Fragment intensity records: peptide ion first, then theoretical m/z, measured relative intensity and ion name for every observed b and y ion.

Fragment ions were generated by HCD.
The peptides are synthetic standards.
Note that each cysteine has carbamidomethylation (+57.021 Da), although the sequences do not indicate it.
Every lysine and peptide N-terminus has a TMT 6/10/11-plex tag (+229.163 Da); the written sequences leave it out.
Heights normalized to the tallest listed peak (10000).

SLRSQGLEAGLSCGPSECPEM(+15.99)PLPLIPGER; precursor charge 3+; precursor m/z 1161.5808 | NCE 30
175.119: 952 (y(1)), 391.232: 476 (y(7)++), 458.236: 10000 (y(4)), 550.817: 1190 (b(8)++), 569.818: 238 (y(10)++), 571.320: 1190 (y(5)),
586.335: 476 (b(9)++), 614.846: 476 (b(10)++), 671.388: 1190 (b(11)++), 682.866: 714 (y(12)++), 714.904: 476 (b(12)++), 781.457: 5479 (y(7)),
794.919: 952 (b(13)++), 823.430: 1666 (b(14)++), 858.500: 238 (b(6)), 871.956: 238 (b(15)++), 894.541: 476 (y(8)), 915.472: 952 (b(16)++),
919.445: 238 (y(16)++), 947.956: 476 (y(17)++), 979.994: 2856 (b(17)++), 991.594: 4285 (y(9)), 1060.009: 4524 (b(18)++), 1100.626: 952 (b(8)),
1138.629: 714 (y(10)), 1156.540: 238 (y(21)++), 1171.663: 476 (b(9)), 1173.057: 2856 (b(20)++), 1228.685: 476 (b(10)), 1246.574: 3096 (b(21)++),
1295.101: 238 (b(22)++), 1341.769: 952 (b(11)), 1351.643: 2380 (b(23)++), 1364.724: 1904 (y(12)), 1428.801: 476 (b(12)), 1456.711: 952 (b(25)++),
1513.253: 1904 (b(26)++), 1524.755: 714 (y(13)), 1645.853: 476 (b(14)), 1654.812: 238 (b(29)++)

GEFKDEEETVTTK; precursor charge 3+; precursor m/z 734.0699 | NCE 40
287.192: 2200 (b(1)), 376.276: 7900 (y(1)), 416.234: 5801 (b(2)), 460.784: 1100 (b(4)++), 477.323: 5801 (y(2)), 518.297: 10000 (b(5)++),
518.790: 3401 (y(7)++), 563.303: 2100 (b(3)), 578.371: 7900 (y(3)), 582.819: 3000 (b(6)++), 583.311: 1100 (y(8)++), 647.340: 3601 (b(7)++),
677.440: 2400 (y(4)), 711.861: 5098 (b(8)++), 762.385: 2900 (b(9)++), 778.487: 2200 (y(5)), 811.919: 700 (b(10)++), 819.454: 300 (y(10)++),
862.443: 400 (b(11)++), 892.988: 400 (y(11)++), 907.530: 1100 (y(6)), 920.561: 300 (b(4)), 957.509: 100 (y(12)++), 1035.588: 1000 (b(5)),
1036.572: 1000 (y(7)), 1164.630: 400 (b(6)), 1165.615: 1100 (y(8)), 1280.642: 600 (y(9)), 1293.673: 500 (b(7)), 1422.715: 600 (b(8)),
1523.763: 300 (b(9)), 1622.831: 100 (b(10))

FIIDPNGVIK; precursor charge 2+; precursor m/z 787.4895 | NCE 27
376.276: 1600 (y(1)), 377.239: 1500 (b(1)), 489.360: 800 (y(2)), 490.323: 1801 (b(2)), 588.428: 100 (y(3)), 603.407: 1500 (b(3)),
645.450: 300 (y(4)), 718.434: 10000 (b(4)), 856.545: 9102 (y(6)), 929.529: 100 (b(6)), 971.572: 1100 (y(7)), 986.551: 200 (b(7)),
1084.656: 800 (y(8)), 1197.740: 500 (y(9)), 1198.703: 700 (b(9))

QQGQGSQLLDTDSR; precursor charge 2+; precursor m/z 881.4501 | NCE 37
175.119: 1100 (y(1)), 262.151: 10000 (y(2)), 358.229: 2500 (b(1)), 377.178: 300 (y(3)), 478.226: 3101 (y(4)), 486.287: 1300 (b(2)),
543.309: 600 (b(3)), 593.253: 500 (y(5)), 671.367: 800 (b(4)), 706.337: 300 (y(6)), 728.389: 400 (b(5)), 815.421: 500 (b(6)),
819.421: 200 (y(7)), 943.479: 900 (b(7)), 1034.511: 100 (y(9)), 1056.564: 500 (b(8)), 1091.533: 300 (y(10)), 1169.648: 200 (b(9)),
1276.613: 400 (y(12)), 1284.675: 600 (b(10)), 1404.671: 300 (y(13)), 1500.749: 400 (b(12)), 1587.781: 200 (b(13))